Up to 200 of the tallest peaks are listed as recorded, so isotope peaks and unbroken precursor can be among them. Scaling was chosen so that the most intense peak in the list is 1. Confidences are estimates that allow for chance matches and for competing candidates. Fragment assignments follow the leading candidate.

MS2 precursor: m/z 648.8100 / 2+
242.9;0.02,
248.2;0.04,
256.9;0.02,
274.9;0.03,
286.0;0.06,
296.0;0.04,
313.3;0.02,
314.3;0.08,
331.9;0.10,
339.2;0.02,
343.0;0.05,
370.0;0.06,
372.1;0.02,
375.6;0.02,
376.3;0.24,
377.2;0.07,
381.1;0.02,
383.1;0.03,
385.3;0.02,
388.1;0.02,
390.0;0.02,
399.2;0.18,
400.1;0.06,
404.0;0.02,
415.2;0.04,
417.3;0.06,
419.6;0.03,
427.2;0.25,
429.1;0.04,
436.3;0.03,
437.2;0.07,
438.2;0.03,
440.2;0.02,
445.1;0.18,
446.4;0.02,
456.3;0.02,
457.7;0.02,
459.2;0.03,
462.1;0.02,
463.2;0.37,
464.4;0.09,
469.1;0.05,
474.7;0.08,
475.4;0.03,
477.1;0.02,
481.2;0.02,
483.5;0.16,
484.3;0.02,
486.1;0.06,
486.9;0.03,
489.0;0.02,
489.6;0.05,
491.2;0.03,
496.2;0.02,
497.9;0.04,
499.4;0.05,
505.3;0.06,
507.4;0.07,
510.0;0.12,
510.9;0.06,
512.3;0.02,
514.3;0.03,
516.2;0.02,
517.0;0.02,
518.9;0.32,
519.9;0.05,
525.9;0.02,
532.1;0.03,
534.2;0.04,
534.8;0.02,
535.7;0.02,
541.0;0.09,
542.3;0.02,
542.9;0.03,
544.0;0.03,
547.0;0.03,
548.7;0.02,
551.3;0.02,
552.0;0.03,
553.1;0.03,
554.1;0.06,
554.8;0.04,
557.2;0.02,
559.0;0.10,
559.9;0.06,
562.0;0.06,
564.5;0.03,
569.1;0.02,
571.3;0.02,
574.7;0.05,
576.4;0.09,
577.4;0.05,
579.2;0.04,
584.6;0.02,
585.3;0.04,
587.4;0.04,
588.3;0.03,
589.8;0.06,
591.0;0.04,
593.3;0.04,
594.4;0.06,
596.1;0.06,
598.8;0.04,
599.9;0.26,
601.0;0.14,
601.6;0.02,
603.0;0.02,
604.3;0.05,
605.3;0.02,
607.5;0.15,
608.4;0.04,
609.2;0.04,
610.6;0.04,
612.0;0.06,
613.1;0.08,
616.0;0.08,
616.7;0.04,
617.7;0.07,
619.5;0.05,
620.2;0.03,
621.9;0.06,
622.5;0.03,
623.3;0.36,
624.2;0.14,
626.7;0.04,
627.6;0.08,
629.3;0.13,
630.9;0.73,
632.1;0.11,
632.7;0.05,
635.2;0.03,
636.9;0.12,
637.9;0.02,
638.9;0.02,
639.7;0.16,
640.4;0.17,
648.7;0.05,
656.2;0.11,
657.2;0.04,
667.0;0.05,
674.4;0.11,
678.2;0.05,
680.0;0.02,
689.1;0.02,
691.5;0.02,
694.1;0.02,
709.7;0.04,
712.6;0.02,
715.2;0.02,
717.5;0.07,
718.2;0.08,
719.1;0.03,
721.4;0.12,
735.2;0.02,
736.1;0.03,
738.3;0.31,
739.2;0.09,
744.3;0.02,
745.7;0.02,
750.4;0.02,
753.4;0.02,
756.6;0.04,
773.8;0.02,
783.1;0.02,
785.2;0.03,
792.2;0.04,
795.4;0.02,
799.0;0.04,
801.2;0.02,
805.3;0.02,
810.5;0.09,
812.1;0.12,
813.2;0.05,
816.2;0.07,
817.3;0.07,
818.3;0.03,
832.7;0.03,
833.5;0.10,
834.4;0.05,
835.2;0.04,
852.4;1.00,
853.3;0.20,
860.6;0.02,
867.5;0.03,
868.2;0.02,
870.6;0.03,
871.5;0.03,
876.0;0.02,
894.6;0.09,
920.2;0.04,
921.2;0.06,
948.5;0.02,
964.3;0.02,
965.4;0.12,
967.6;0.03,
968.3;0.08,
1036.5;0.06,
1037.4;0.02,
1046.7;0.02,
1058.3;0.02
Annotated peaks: 376.3 -> y1 | 377.2 -> y1 iso1 | 427.2 -> b4-18 | 445.1 -> b4 | 463.2 -> y2 | 464.4 -> y2 iso1 | 518.9 -> y7^2+ | 623.3 -> y3 | 624.2 -> y3 iso1 | 639.7 -> prec-18^2+ | 656.2 -> b6-18 | 738.3 -> y4 | 739.2 -> y4 iso1 | 852.4 -> y5 | 853.3 -> y5 iso1 | 965.4 -> y6 | 1036.5 -> y7 | 1037.4 -> y7 iso1
Top hit: EMAINDC[+57.0215]SK[+229.1629] [high]
Modified residues: carbamidomethylation on C7 and a TMT 6/10/11-plex tag on K9
Formula: C49[13C]4H90N13[15N]O19S2
Precursor mass error: +0.1 ppm
Share of listed intensity explained: 31%
Bond coverage: 7 of 8
Protein match: Tetratricopeptide repeat protein 1 (TTC1, Q99614)
Residues: 172-180
Protein's organism: Homo sapiens
Measured neutral mass: 1295.605 Da

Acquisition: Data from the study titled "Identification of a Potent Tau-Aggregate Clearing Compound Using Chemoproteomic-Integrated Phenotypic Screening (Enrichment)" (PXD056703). The sample was taken from Homo sapiens. Conditions of this sample: strain: SH-SY5Y; material: cell lysate; extract: streptavidin enrichment of probe-labelled proteins. Protease used: trypsin. Instrument used: Orbitrap Fusion Lumos. Fragmentation used: CID. Fragment m/z values are accurate only to about 0.5.